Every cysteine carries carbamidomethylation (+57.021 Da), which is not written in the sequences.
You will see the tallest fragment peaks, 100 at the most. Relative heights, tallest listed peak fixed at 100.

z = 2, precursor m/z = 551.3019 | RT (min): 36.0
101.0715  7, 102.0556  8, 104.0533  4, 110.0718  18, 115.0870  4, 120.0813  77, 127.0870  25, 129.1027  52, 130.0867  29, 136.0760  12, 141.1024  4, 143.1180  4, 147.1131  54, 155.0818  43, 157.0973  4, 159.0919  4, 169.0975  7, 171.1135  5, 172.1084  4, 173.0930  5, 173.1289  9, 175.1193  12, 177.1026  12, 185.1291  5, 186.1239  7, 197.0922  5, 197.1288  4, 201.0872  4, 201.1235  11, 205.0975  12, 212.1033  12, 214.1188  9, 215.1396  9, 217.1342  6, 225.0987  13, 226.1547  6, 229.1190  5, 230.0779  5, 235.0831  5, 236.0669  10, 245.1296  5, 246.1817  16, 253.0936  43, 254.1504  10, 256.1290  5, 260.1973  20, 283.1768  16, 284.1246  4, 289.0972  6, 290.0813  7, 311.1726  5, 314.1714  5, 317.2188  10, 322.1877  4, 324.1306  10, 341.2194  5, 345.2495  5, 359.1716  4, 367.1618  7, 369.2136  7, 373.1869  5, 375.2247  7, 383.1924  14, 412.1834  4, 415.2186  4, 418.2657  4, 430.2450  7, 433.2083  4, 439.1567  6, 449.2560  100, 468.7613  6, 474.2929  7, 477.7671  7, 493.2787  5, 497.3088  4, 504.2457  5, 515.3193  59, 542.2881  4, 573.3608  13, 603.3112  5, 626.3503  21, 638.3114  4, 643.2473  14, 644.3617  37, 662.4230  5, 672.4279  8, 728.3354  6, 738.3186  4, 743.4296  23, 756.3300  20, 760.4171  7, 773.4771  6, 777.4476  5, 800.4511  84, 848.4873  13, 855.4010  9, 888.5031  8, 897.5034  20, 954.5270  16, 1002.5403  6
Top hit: FGPGVEPTGLK [0.99]
Error: +2.4 ppm; Explained intensity: 62%; From protein: Filamin-A-like (LOC116305872, A0A6P8IWE9); Position in protein: 470-480; Observed mass: 1100.589 Da; Specificity: one end was not made by the enzyme
Peak identities: 147.1131 -> y1, 260.1973 -> y2, 317.2188 -> y3, 418.2657 -> y4, 515.3193 -> y5, 644.3617 -> y6, 743.4296 -> y7, 800.4511 -> y8, 897.5034 -> y9, 449.2560 -> y9^2, 954.5270 -> y10, 477.7671 -> y10^2, 205.0975 -> b2, 359.1716 -> b4, 129.1027 -> y1-H2O, 130.0867 -> y1-NH3, 497.3088 -> y5-H2O, 626.3503 -> y6-H2O, 314.1714 -> y6-NH3^2, 468.7613 -> y10-H2O^2, 177.1026 -> a2, 127.0870 -> int. GP-CO, 143.1180 -> int. GL-CO, 155.0818 -> int. GP, 157.0973 -> int. GV, 171.1135 -> int. GL, 201.1235 -> int. VE-CO, 212.1033 -> int. GPG, 229.1190 -> int. VE, 254.1504 -> int. PGV, 256.1290 -> int. PTG, 311.1726 -> int. GPGV, 369.2136 -> int. PTGL, 383.1924 -> int. PGVE, 102.0556 -> imm. E, 120.0813 -> imm. F

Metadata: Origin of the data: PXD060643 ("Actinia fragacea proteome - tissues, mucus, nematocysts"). Species: Actinia fragacea. Recorded for this sample: extract: SDT buffer protein extract, trypsin digest. Cleavage enzyme: trypsin. Fragmentation was carried out by HCD, with Q Exactive HF as the instrument.